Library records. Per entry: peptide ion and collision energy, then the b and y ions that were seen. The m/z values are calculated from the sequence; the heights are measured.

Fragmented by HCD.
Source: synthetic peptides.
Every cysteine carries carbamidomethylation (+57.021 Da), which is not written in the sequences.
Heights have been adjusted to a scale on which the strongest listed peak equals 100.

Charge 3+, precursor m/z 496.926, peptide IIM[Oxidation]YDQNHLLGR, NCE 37
175.1190 28 y1
227.1754 30 b2
232.1404 80 y2
298.1874 16 y5^2+
345.2245 100 y3
355.2088 12 y6^2+
374.2108 6 b3
419.2381 10 y7^2+
458.3085 92 y4
476.7516 34 y8^2+
558.2833 40 y9^2+
595.3674 66 y5
631.8010 16 y10^2+
688.3430 1 y11^2+
709.4104 48 y6
837.4689 42 y7
952.4959 52 y8
1031.4615 2 b8
1115.5592 28 y9

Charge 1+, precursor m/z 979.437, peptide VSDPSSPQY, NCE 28
302.1347 2 b3
310.1397 5 y2
399.1874 2 b4
407.1925 100 y3
486.2195 1 b5
494.2245 12 y4
573.2515 13 b6
670.3043 2 b7
678.3093 24 y6
793.3363 4 y7
798.3629 5 b8

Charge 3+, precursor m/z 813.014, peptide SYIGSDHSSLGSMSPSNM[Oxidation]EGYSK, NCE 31
147.1128 14 y1
199.1077 3 y3^2+
234.1448 34 y2
251.1026 74 b2
364.1867 8 b3
397.2082 10 y3
454.2296 34 y4
514.7213 80 y9^2+
552.7515 3 b11^2+
558.2373 17 y10^2+
583.2722 21 y5
730.3076 12 y6
760.3260 14 b7
844.3505 20 y7
847.3581 11 b8
931.3826 40 y8
934.3901 16 b9
1028.4353 100 y9
1037.4281 3 y20^2+
1047.4741 19 b10
1093.9701 5 y21^2+
1104.4956 24 b11
1115.4674 28 y10
1175.5017 4 y22^2+
1191.5277 29 b12
1246.5078 5 y11
1322.5681 12 b13
1390.5614 8 y13
1409.6002 10 b14

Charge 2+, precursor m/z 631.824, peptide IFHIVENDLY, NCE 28
182.0812 40 y1
295.1652 8 y2
398.2187 14 b3
427.2320 3 b7^2+
484.7455 31 b8^2+
511.3027 16 b4
541.2875 2 b9^2+
610.3712 15 b5
739.4138 12 b6
853.4567 6 b7
968.4836 100 b8
1081.5676 24 b9

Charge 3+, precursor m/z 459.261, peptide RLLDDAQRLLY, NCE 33
182.0812 53 y1
270.1924 7 b2
295.1652 5 y2
383.2765 8 b3
484.7672 100 b8^2+
498.3035 19 b4
541.3093 42 b9^2+
564.3504 10 y4
597.8513 26 b10^2+
613.3304 47 b5
684.3675 3 b6
692.4090 18 y5
763.4461 5 y6
812.4261 4 b7

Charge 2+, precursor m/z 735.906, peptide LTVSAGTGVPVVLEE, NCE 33
148.0604 50 y1
215.1390 97 b2
277.1030 72 y2
314.2074 8 b3
390.1871 50 y3
401.2395 11 b4
472.2766 11 b5
489.2555 22 y4
529.2980 6 b6
630.3457 8 b7
685.3767 100 y6
687.3672 31 b8
784.4451 3 y7
786.4356 81 b9
883.4883 8 b10
982.5568 42 b11
1081.6252 17 b12

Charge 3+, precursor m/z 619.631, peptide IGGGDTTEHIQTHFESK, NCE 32
147.1128 11 y1
171.1128 23 b2
228.1343 4 b3
234.1448 18 y2
363.1874 7 y3
510.2558 15 y4
563.7856 5 y9^2+
628.3069 3 y10^2+
647.3148 11 y5
678.8307 7 y11^2+
729.3546 12 y12^2+
748.3624 11 y6
786.8681 5 y13^2+
812.3735 15 b15^2+
843.8895 26 y15^2+
868.3795 10 b9
872.4003 100 y16^2+
876.4210 8 y7
989.5051 11 y8
1126.5640 14 y9
1255.6066 4 y10

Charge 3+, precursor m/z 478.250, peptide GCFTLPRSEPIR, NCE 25
175.1190 2 y1
218.0594 14 b2
385.2558 2 y3
427.7458 9 y7^2+
484.2878 6 y8^2+
534.8116 33 y9^2+
608.3458 100 y10^2+

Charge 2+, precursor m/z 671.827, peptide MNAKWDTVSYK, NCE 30
147.1128 64 y1
246.0907 51 b2
310.1761 25 y2
317.1278 28 b3
397.2082 44 y3
445.2228 4 b4
496.2766 8 y4
513.7664 19 y8^2+
549.2849 21 y9^2+
597.3243 29 y5
606.3064 39 y10^2+
631.3021 14 b5
712.3512 35 y6
746.3290 8 b6
847.3767 8 b7
898.4305 100 y7
946.4451 8 b8
1026.5255 31 y8
1033.4772 8 b9
1097.5626 44 y9
1211.6055 8 y10

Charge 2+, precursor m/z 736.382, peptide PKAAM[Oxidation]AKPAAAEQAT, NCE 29
120.0655 6 y1
191.1026 5 y2
226.1550 26 b2
297.1921 10 b3
319.1612 10 y3
368.2292 8 b4
448.2038 4 y4
477.2655 5 b10^2+
512.7841 9 b11^2+
515.2646 6 b5
577.3054 22 b12^2+
586.3018 19 b6
590.2780 4 y6
641.3347 82 b13^2+
676.8532 100 b14^2+
687.8559 5 y14^2+
714.3967 25 b7
758.3679 20 y8
882.4866 8 b9
953.5237 8 b10
957.5000 5 y10
1024.5608 13 b11
1104.5354 6 y11
1153.6034 18 b12
1175.5725 7 y12
1246.6096 21 y13